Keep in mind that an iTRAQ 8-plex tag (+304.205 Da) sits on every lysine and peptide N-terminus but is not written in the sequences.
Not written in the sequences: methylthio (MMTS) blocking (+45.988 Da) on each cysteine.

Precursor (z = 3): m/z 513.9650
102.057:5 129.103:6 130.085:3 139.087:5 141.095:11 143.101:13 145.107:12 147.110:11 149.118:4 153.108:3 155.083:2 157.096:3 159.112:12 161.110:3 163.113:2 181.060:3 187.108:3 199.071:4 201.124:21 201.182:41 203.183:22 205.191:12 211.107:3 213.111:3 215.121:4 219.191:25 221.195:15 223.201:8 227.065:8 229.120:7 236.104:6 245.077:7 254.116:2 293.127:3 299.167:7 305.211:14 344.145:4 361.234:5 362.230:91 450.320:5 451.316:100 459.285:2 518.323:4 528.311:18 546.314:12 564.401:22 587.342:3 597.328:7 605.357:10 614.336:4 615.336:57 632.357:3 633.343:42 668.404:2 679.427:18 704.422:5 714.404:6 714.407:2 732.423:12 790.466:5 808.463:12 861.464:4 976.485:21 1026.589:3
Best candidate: GPSSVEDIK (99%)
Modified residues: only the fixed ones
Chemical formula: C53[13C]14H114N16[15N]2O22
Cleavages seen: 8 of 8
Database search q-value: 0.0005
From protein: Nucleophosmin (NPM1, P06748)
Organism: Homo sapiens
Observed mass: 1538.873 Da
Order not shown by the fragments: none
Matched peaks:
451.32: y1
362.23: b1
615.34: b4-H2O
633.34: b4
564.40: y2
201.12: VE-CO internal
976.49: b7
528.31: b3-H2O
679.43: y3
305.21: cleaved tag
159.11: SV-CO internal
546.31: b3
808.46: y4
732.42: b5
605.36: a4
227.07: ED-H2O internal
245.08: ED internal
229.12: VE internal
704.42: a5
790.47: y4-H2O
344.15: VED internal
518.32: a3
861.46: b6
187.11: SV internal
211.11: VE-H2O internal
459.29: b2
714.41: b5-H2O

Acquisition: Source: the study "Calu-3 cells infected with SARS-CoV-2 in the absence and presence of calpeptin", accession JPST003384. In terms of species, the sample is from Homo sapiens. Sample conditions: strain: Calu-3; material: cells. The protease here was trypsin. Data acquired on TripleTOF 5600.